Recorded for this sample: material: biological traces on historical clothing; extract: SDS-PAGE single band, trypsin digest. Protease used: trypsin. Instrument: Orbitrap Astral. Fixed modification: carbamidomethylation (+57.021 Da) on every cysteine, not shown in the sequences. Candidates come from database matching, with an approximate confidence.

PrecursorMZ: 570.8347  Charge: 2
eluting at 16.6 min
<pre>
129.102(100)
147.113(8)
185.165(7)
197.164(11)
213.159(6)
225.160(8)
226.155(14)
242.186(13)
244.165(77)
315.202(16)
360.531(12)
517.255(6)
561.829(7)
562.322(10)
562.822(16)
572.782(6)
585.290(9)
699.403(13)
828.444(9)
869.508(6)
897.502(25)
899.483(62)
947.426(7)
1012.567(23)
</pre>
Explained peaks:
147.113,y1 +K
244.165,y2 +P
315.202,y3 +A
699.403,y7
828.444,y8 +E
899.483,y9 +A
1012.567,y10 +L
242.186,b2 +KL
897.502,b9
129.102,y1-H2O
226.155,y2-H2O
225.160,b2-NH3
869.508,a9
561.829,p-H2O++
562.322,p-NH3++
Shortlist:
#1 KLAEAEALAPK	75%
#2 KLAEAEAIAPK	25%
These differ only by I and L, which have the same mass.
Neutral mass: 1139.655 Da